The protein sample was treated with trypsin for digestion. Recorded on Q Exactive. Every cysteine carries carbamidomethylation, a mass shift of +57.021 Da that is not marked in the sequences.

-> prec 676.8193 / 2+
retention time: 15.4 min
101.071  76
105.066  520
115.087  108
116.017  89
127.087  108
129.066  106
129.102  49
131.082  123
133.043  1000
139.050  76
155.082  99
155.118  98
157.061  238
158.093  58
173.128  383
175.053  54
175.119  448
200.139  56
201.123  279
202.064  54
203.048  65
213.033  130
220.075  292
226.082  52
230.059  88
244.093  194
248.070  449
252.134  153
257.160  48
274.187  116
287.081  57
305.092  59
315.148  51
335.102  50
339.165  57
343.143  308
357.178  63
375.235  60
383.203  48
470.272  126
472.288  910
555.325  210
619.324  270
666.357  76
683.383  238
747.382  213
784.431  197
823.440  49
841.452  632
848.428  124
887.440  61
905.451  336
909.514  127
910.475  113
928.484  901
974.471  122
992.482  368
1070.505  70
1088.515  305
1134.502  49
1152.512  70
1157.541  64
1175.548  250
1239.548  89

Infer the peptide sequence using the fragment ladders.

Taking the precursor at m/z 676.8193 with its charge of 2+, we get a neutral mass of 1351.624 Da.

Reading from the C-terminal end, the y series starts at water plus a proton (19.018):
y1 175.119: +156.101 = R
y2 274.187: +99.068 = V
y3 375.235: +101.048 = T
y4 472.288: +97.053 = P
y5 619.324: +147.036 = M(+15.99)
y6 747.382: +128.058 = Q
y7 848.428: +101.046 = T
y8 905.451: +57.023 = G
y9 992.482: +87.031 = S
y10 1152.512: +160.030 = C(+57.02)
y11 1239.548: +87.036 = S
Gap from the last y ion to MH+: 113.08 = L/I

ISCSGTQM[+15.9949]PTVR matches; calculated mass 1351.622 Da. These steps cannot tell L from I.

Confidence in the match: 99%
Interpreted peaks:
ion	m/z
imm. C(cam)	133.04
y4	472.29
y9-CH4SO	928.48
y8-CH4SO	841.45
y1	175.12
a2	173.13
y9	992.48
y8	905.45
b3-H2O	343.14
y10-CH4SO	1088.52
b2	201.12
y5	619.32
y11-CH4SO	1175.55
y6-CH4SO	683.38
y6	747.38
y5-CH4SO	555.33
y7-CH4SO	784.43
y7	848.43
y9-H2O	974.47
y2	274.19
y11	1239.55
imm. Q	101.07
y10	1152.51
y8-H2O	887.44
y3	375.24
internal-CSG	305.09
y1-NH3	158.09
internal-CSG-H2O	287.08
internal-SCS	335.10
y10-H2O	1134.50
y2-NH3	257.16